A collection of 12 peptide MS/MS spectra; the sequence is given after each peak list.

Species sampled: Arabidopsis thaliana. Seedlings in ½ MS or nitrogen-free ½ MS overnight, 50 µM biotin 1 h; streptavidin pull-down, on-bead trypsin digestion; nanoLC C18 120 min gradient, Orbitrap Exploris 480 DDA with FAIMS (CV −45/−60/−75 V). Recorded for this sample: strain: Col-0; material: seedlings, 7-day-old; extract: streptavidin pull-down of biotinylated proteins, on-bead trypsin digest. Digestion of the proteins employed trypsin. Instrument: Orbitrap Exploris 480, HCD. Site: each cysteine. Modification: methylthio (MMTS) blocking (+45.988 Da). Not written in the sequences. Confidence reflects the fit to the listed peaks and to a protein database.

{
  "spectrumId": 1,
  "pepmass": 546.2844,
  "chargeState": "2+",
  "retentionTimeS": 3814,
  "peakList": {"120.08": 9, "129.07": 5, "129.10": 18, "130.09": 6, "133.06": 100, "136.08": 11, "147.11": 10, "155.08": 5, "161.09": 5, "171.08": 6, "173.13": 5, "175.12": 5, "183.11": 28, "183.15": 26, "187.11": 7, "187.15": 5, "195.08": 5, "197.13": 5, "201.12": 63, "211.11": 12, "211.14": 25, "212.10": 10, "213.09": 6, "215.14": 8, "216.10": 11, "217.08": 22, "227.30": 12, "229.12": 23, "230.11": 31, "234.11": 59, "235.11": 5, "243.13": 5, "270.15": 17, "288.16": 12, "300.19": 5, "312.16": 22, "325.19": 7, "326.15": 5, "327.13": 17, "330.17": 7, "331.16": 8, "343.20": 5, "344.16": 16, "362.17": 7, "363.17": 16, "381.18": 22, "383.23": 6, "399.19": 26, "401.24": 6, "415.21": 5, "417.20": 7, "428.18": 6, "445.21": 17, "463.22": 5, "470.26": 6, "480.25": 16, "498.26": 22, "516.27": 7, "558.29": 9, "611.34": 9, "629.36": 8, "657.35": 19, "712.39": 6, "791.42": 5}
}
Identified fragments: 133.06: y1, 234.11: y2, 362.17: y3, 463.22: y4, 229.12: b2, 330.17: b3, 417.20: b4, 516.27: b5, 629.36: b6, 216.10: y2-H2O, 217.08: y2-NH3, 344.16: y3-H2O, 445.21: y4-H2O, 558.29: y5-H2O, 211.11: b2-H2O, 312.16: b3-H2O, 399.19: b4-H2O, 498.26: b5-H2O, 611.34: b6-H2O, 712.39: b7-H2O, 201.12: a2, 187.11: SV internal, 187.15: LT-CO internal, 197.13: LT-H2O internal, 212.10: TQ-H2O internal, 215.14: LT internal, 230.11: TQ internal, 270.15: VTS-H2O internal, 288.16: VTS internal, 300.19: SVL internal, 325.19: LTQ-H2O internal, 331.16: TQT internal, 343.20: LTQ internal, 401.24: TSVL internal
First choice: EVTSVLTQTN
Assignment confidence: 0.99
Chemical formula: C45H78N12O19
Theoretical neutral mass: 1090.5506 Da

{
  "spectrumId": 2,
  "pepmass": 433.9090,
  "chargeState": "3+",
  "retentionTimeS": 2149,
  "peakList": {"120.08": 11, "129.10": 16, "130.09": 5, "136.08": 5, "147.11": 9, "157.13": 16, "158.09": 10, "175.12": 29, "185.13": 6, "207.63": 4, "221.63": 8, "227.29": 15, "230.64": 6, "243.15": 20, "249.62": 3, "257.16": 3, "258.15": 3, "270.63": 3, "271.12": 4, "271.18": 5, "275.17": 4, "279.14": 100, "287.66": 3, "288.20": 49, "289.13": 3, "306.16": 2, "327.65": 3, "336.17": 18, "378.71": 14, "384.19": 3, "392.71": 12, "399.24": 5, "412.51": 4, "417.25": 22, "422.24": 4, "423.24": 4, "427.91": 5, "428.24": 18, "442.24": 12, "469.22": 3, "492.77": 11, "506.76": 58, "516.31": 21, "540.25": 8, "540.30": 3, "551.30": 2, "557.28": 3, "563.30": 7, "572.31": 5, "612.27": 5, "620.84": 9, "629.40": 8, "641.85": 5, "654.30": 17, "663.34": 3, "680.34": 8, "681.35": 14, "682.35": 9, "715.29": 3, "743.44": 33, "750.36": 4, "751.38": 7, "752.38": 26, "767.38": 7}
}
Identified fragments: 175.12: y1, 288.20: y2, 417.25: y3, 516.31: y4, 629.40: y5, 743.44: y6, 572.31: y9 2+, 221.63: b3 2+, 557.28: b4, 279.14: b4 2+, 336.17: b5 2+, 392.71: b6 2+, 442.24: b7 2+, 506.76: b8 2+, 563.30: b9 2+, 158.09: y1-NH3, 271.18: y2-NH3, 399.24: y3-H2O, 540.25: b4-NH3, 270.63: b4-NH3 2+, 654.30: b5-NH3, 327.65: b5-NH3 2+, 767.38: b6-NH3, 384.19: b6-NH3 2+, 427.91: precursor-H2O 3+, 428.24: precursor-NH3 3+
First choice: RREDNLVEIR
Assignment confidence: 0.99
Chemical formula: C53H94N20O18
Theoretical neutral mass: 1298.7055 Da

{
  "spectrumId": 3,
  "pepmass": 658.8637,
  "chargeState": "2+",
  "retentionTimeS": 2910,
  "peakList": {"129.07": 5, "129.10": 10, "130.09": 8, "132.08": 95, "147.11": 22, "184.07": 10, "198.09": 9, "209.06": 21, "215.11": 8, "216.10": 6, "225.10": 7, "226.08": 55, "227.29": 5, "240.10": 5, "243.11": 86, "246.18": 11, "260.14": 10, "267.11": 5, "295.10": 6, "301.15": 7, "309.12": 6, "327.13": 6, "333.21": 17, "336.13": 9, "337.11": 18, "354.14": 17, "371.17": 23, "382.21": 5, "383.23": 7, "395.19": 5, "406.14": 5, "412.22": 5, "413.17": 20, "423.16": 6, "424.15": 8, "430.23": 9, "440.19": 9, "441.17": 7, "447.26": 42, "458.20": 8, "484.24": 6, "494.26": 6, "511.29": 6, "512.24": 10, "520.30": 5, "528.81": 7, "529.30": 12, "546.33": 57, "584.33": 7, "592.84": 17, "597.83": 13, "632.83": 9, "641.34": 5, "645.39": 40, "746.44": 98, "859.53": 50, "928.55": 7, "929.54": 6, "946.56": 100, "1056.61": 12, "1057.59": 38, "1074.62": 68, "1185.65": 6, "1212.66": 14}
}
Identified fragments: 147.11: y1, 246.18: y2, 333.21: y3, 447.26: y4, 546.33: y5, 645.39: y6, 746.44: y7, 859.53: y8, 946.56: y9, 1074.62: y10, 243.11: b2, 371.17: b3, 458.20: b4, 129.10: y1-H2O, 130.09: y1-NH3, 430.23: y4-NH3, 529.30: y5-NH3, 928.55: y9-H2O, 929.54: y9-NH3, 1056.61: y10-H2O, 1057.59: y10-NH3, 528.81: y10-H2O 2+, 1185.65: y11-NH3, 592.84: y11-H2O 2+, 225.10: b2-H2O, 226.08: b2-NH3, 354.14: b3-NH3, 440.19: b4-H2O, 441.17: b4-NH3, 215.11: a2, 198.09: QS-H2O internal, 216.10: QS internal, 301.15: VNS internal
First choice: NQQSLTVVNSVK
Assignment confidence: 0.99
Chemical formula: C55H97N17O20
Theoretical neutral mass: 1315.7096 Da

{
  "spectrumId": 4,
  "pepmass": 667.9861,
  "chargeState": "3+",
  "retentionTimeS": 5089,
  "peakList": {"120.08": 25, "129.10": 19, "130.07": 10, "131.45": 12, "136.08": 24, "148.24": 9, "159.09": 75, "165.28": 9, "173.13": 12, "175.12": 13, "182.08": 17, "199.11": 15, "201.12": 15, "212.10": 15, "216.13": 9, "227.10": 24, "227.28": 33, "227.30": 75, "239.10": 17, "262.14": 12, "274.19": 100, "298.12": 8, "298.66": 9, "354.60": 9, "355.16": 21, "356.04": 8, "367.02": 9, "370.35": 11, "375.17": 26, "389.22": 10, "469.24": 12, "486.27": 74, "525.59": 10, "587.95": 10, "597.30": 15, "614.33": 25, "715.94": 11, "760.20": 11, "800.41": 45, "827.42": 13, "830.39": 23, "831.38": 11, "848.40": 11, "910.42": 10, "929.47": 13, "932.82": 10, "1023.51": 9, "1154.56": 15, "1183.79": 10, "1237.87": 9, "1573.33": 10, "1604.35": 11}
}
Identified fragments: 175.12: y1, 274.19: y2, 389.22: y3, 486.27: y4, 614.33: y5, 800.41: y6, 1154.56: y9, 848.40: b8, 469.24: y4-NH3, 597.30: y5-NH3, 298.66: y5-H2O 2+, 830.39: b8-H2O, 831.38: b8-NH3, 199.11: TP internal, 212.10: PN internal, 227.10: PE internal, 355.16: PEQ internal, 375.17: PNY internal, 136.08: imm(Y), 159.09: imm(W)
First choice: LGTPNYMAPEQWQPDVR
Assignment confidence: 0.90
Chemical formula: C89H132N24O27S
Theoretical neutral mass: 2000.9414 Da

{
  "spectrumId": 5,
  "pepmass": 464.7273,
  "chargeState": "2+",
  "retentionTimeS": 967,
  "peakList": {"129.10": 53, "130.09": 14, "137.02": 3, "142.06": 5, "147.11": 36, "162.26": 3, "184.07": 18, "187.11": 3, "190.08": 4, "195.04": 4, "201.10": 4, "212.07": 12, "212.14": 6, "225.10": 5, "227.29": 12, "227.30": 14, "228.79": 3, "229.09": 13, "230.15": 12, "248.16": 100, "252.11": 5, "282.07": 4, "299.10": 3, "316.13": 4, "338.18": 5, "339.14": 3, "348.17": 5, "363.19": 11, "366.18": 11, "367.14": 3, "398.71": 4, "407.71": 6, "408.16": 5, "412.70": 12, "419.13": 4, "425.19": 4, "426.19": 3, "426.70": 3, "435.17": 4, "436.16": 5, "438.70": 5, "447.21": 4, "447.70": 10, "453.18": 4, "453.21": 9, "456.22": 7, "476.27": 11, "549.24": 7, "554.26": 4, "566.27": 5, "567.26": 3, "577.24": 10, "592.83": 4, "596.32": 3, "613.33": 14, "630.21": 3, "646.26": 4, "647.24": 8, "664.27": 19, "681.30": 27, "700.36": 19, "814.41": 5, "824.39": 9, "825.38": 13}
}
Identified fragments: 147.11: y1, 248.16: y2, 363.19: y3, 476.27: y4, 613.33: y5, 700.36: y6, 814.41: y7, 407.71: y7 2+, 229.09: b2, 316.13: b3, 566.27: b5, 681.30: b6, 129.10: y1-H2O, 130.09: y1-NH3, 230.15: y2-H2O, 398.71: y7-H2O 2+, 212.07: b2-NH3, 299.10: b3-NH3, 435.17: b4-H2O, 436.16: b4-NH3, 549.24: b5-NH3, 664.27: b6-NH3, 201.10: a2, 456.22: precursor-NH3 2+, 225.10: SH internal, 338.18: SHL internal, 339.14: NSH internal, 366.18: HLD internal, 453.21: SHLD internal
First choice: NNSHLDTK
Assignment confidence: 0.99
Chemical formula: C37H61N13O15
Theoretical neutral mass: 927.4410 Da

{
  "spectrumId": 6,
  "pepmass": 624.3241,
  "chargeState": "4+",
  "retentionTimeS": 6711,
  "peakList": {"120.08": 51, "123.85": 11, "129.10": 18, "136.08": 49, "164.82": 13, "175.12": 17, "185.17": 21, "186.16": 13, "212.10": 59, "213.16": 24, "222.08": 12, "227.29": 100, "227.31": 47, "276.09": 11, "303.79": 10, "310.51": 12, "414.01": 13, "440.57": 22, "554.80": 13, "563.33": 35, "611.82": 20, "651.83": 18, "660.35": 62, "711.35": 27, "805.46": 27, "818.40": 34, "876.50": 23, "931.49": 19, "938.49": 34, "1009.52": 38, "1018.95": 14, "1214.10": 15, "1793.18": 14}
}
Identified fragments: 175.12: y1, 711.35: y6, 938.49: y8, 1009.52: y9, 554.80: y10 2+, 611.82: y11 2+, 660.35: y12 2+, 440.57: y12 3+, 818.40: b7, 931.49: b8, 651.83: y12-NH3 2+, 120.08: imm(F)
First choice: LGEIEEFILMPNVANLQHVGDR
Assignment confidence: 0.90
Chemical formula: C110H176N30O34S
Theoretical neutral mass: 2493.2686 Da

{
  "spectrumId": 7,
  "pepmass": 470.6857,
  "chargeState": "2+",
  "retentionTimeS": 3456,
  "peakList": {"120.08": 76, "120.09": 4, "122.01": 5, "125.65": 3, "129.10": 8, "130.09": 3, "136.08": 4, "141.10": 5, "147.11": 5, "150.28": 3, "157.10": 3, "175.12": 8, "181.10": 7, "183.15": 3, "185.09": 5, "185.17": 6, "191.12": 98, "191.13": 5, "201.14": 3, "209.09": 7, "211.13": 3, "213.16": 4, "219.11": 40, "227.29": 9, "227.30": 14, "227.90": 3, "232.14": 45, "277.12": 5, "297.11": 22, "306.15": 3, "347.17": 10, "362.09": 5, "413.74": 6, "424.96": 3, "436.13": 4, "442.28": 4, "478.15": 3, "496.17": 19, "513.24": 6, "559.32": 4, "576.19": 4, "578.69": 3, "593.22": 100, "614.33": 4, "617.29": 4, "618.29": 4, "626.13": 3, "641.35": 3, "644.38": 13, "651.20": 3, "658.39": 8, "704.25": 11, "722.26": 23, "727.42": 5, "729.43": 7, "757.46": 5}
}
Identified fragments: 175.12: y1, 232.14: y2, 347.17: y3, 496.17: y4, 593.22: y5, 297.11: y5 2+, 722.26: y6, 219.11: b2, 478.15: y4-H2O, 704.25: y6-H2O, 576.19: b5-H2O, 191.12: a2, 277.12: FE internal, 120.08: imm(F)
First choice: AFEPCDGR
Assignment confidence: 0.99
Chemical formula: C38H57N11O13S2
Theoretical neutral mass: 939.3579 Da
Source protein: Probable methyltransferase PMT2 (At1g26850, B9DFI7)

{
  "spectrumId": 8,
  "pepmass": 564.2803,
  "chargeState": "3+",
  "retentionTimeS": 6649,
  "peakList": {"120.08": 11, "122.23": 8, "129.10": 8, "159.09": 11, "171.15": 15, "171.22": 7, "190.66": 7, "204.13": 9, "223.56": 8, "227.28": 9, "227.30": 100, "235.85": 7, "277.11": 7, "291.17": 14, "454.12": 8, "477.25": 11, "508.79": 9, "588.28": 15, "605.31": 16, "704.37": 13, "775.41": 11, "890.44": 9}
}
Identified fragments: 204.13: y2, 291.17: y3, 477.25: y4, 605.31: y5, 704.37: y6, 775.41: y7, 890.44: y8, 129.10: y1-H2O, 588.28: y5-NH3, 171.15: a2, 159.09: imm(W)
First choice: VVWDGLMDAVQWSGK
Assignment confidence: 0.99
Chemical formula: C77H115N19O22S
Theoretical neutral mass: 1689.8185 Da

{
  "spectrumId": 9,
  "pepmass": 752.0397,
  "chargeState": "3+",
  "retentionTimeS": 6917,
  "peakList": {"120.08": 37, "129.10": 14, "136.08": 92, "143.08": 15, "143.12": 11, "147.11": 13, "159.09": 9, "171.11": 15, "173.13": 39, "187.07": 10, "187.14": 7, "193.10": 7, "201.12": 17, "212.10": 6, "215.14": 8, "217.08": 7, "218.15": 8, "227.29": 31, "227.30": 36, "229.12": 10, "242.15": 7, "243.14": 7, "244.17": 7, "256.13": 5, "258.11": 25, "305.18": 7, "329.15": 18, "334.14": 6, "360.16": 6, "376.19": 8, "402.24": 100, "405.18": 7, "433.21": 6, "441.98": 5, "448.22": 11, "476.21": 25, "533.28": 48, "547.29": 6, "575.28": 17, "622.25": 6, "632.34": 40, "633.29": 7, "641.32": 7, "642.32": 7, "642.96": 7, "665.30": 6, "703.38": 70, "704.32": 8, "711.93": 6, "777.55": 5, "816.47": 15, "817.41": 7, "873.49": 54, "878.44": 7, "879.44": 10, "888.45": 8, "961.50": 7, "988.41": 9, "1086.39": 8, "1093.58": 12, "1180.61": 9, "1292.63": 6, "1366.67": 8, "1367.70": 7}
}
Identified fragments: 147.11: y1, 218.15: y2, 305.18: y3, 402.24: y4, 533.28: y5, 632.34: y6, 703.38: y7, 816.47: y8, 873.49: y9, 1093.58: y11, 547.29: y11 2+, 1180.61: y12, 1366.67: y14, 143.08: b2, 258.11: b3, 329.15: b4, 476.21: b5, 575.28: b6, 704.32: b7, 817.41: b8, 888.45: b9, 129.10: y1-H2O, 201.12: y2-NH3, 448.22: a5, 143.12: GL-CO internal, 171.11: GL internal, 187.07: AD internal, 215.14: EL-CO internal, 229.12: VE internal, 242.15: GLA internal, 243.14: EL internal, 256.13: PSA internal, 334.14: DAF internal, 376.19: FVE internal, 405.18: ADAF internal, 433.21: DAFV internal, 120.08: imm(F), 136.08: imm(Y)
First choice: AADAFVELADASGYGLAVMPSAK
Assignment confidence: 0.99
Chemical formula: C100H156N24O33S
Theoretical neutral mass: 2253.0987 Da

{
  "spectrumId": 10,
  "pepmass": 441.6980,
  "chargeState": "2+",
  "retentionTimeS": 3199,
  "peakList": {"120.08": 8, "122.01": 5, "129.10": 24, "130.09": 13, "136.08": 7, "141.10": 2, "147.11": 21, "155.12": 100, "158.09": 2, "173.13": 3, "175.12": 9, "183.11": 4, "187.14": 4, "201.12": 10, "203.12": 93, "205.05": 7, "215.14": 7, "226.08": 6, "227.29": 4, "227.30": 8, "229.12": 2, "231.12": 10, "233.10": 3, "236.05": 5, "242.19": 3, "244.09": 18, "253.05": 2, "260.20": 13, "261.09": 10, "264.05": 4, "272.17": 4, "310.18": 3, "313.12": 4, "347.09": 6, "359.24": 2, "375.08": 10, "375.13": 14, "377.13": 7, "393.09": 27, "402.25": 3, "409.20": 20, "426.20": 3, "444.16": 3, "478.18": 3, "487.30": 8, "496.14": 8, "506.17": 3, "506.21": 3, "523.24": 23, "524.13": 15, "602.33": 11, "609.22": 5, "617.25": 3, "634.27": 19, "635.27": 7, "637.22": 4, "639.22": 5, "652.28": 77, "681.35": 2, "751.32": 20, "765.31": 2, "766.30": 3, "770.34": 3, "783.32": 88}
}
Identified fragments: 147.11: y1, 260.20: y2, 409.20: y3, 523.24: y4, 652.28: y5, 783.32: y6, 231.12: b2, 129.10: y1-H2O, 130.09: y1-NH3, 242.19: y2-H2O, 506.21: y4-NH3, 634.27: y5-H2O, 765.31: y6-H2O, 766.30: y6-NH3, 203.12: a2, 226.08: EN-H2O internal, 233.10: ME-CO internal, 236.05: NC-CO internal, 244.09: EN internal, 261.09: ME internal, 264.05: NC internal, 375.08: ENC-H2O internal, 375.13: MEN internal, 377.13: NCL internal, 393.09: ENC internal, 506.17: ENCL internal, 524.13: MENC internal
First choice: VMENCLK
Assignment confidence: 0.99
Chemical formula: C35H63N9O11S3
Theoretical neutral mass: 881.3809 Da
Source protein: GDP-mannose 3,5-epimerase (At5g28840, Q93VR3)

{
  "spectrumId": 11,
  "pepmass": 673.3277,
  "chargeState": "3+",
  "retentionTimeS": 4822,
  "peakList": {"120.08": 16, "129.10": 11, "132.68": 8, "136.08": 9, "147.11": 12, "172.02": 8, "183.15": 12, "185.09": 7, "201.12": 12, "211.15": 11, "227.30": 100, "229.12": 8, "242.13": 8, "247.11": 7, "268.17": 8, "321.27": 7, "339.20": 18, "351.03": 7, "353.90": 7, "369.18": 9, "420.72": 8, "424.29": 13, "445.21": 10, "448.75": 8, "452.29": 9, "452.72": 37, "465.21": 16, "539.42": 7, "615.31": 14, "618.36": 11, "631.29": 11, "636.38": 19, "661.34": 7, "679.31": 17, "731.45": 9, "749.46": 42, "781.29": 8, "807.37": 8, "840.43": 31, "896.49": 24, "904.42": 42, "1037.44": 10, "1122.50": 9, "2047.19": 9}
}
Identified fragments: 147.11: y1, 465.21: y4, 679.31: y6, 807.37: y7, 904.42: y8, 452.72: y8 2+, 1122.50: y10, 211.15: b2, 452.29: b5, 636.38: b7, 749.46: b8, 896.49: b9, 129.10: y1-H2O, 615.31: y6-CH4SO, 840.43: y8-CH4SO, 420.72: y8-CH4SO 2+, 618.36: b7-H2O, 731.45: b8-H2O, 183.15: a2, 424.29: a5, 185.09: PS internal, 201.12: SL internal, 268.17: PLG internal, 339.20: PLGA internal, 445.21: PSLM(ox) internal
First choice: LPLGAPSLM(ox)MSPQDVNM(ox)GK
Assignment confidence: 0.98
Chemical formula: C85H144N22O28S3
Theoretical neutral mass: 2016.9683 Da

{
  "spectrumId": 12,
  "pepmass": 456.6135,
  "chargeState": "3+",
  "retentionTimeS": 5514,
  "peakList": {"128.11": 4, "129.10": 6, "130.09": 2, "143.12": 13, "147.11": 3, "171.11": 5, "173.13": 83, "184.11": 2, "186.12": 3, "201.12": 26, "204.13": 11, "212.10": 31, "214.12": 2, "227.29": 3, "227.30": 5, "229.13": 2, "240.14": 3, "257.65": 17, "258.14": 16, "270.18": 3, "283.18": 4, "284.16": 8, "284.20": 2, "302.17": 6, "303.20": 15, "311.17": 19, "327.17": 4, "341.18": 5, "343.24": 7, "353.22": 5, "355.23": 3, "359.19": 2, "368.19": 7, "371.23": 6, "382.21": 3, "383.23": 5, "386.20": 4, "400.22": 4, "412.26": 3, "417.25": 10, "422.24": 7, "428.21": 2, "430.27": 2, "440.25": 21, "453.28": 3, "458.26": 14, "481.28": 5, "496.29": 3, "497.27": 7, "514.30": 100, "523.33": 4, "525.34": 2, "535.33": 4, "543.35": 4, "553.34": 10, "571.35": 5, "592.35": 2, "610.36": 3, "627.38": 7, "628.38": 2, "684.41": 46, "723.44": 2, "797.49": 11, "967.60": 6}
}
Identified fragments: 147.11: y1, 204.13: y2, 303.20: y3, 417.25: y4, 514.30: y5, 257.65: y5 2+, 627.38: y6, 684.41: y7, 797.49: y8, 967.60: y10, 201.12: b2, 302.17: b3, 458.26: b5, 571.35: b6, 129.10: y1-H2O, 130.09: y1-NH3, 186.12: y2-H2O, 400.22: y4-NH3, 497.27: y5-NH3, 610.36: y6-NH3, 284.16: b3-H2O, 383.23: b4-H2O, 440.25: b5-H2O, 553.34: b6-H2O, 723.44: b8-H2O, 173.13: a2, 430.27: a5, 543.35: a6, 143.12: GI-CO internal, 171.11: GI internal, 184.11: PN-CO internal, 212.10: PN internal, 214.12: NV internal, 240.14: TVG-H2O internal, 258.14: TVG internal, 270.18: VGI internal, 284.20: GII internal, 311.17: PNV internal, 368.19: PNVG internal, 371.23: ITVG internal, 382.21: GLPN internal
First choice: SITVGIIGLPNVGK
Assignment confidence: 0.99
Chemical formula: C62H110N16O18
Theoretical neutral mass: 1366.8184 Da